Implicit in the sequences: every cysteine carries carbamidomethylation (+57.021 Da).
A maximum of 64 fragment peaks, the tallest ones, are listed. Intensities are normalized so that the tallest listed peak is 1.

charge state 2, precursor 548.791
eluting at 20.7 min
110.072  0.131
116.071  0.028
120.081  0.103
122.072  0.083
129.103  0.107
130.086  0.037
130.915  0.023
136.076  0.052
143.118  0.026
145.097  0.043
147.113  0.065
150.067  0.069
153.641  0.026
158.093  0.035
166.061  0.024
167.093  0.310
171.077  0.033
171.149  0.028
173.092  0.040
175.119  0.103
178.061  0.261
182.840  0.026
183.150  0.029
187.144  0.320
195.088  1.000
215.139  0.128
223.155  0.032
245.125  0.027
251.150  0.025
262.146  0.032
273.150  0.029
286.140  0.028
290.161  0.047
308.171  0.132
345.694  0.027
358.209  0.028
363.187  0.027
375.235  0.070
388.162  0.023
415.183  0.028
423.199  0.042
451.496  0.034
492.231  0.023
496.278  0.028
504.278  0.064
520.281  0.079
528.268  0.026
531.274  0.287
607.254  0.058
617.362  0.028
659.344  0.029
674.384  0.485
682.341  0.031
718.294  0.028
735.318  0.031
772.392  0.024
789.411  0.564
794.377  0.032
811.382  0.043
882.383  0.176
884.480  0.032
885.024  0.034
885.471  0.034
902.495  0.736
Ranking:
1) GHLDGIELSR (99%)
PTMs: none; Elemental formula: C46H77N15O16; Calculated monoisotopic mass: 1095.5673 Da; Explained intensity: 61%; Backbone bonds with an ion: 8 of 9; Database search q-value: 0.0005; Observed mass: 1095.567 Da
What each peak is: 110.072 immonium H | 158.093 y1-NH3 | 167.093 a2 | 175.119 y1 | 195.088 b2 | 223.155 internal-HL-CO | 245.125 y2-NH3 | 251.150 internal-HL | 286.140 internal-LDG | 290.161 b3-H2O | 308.171 b3 | 358.209 y3-NH3 | 375.235 y3 | 415.183 internal-DGIE | 423.199 b4 | 504.278 y4 | 520.281 y9(2+) | 617.362 y5 | 674.384 y6 | 789.411 y7 | 884.480 y8-H2O | 885.471 y8-NH3 | 902.495 y8

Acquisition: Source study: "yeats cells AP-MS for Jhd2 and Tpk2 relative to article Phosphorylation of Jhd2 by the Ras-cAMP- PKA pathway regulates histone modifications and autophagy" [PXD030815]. Sample organism: Saccharomyces cerevisiae. Conditions of this sample: material: affinity-purified protein complexes from cell lysate; medium: YPD rich medium; time: grown to OD600 1.0; extract: anti-FLAG or IgG bead affinity purification, on-bead trypsin digest. Digestion protease: trypsin. MS instrument: Q Exactive HF | fragmentation: HCD.